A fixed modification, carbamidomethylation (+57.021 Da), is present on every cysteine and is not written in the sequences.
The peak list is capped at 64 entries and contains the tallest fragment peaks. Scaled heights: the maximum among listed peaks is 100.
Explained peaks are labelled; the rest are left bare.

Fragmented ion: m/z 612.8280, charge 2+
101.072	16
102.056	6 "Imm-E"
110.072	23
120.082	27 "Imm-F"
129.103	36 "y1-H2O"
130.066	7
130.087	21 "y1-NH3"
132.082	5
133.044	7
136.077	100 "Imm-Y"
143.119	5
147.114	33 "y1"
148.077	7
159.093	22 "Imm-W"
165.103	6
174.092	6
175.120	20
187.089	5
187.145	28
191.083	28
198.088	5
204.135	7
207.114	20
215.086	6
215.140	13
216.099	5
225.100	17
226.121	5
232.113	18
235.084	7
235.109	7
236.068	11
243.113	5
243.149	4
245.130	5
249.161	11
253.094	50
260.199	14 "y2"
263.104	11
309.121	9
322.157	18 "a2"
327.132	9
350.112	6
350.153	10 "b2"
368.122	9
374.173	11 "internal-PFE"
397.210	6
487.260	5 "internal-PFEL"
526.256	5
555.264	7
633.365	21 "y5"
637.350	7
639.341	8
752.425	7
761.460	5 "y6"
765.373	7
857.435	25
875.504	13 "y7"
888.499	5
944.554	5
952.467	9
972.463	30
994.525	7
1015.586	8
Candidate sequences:
* YWNKPFELK [99%]
Elemental formula: C61H85N13O14; Precursor mass error: +6.2 ppm; Intensity explained: 39%; Backbone bonds with an ion: 5 of 8; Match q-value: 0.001; Organism: Candida albicans; Measured neutral mass: 1223.641 Da; Residues whose order the peaks leave open: Y1-W2, P5-E7

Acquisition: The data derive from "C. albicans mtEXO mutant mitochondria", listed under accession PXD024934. The sample was prepared from Candida albicans. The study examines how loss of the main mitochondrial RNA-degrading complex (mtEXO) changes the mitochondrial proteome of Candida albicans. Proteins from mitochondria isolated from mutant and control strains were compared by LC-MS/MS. Conditions of this sample: material: isolated mitochondria; extract: FASP trypsin digest. Peptides were generated by digestion with trypsin. Fragmentation: HCD; instrument: LTQ Orbitrap Elite.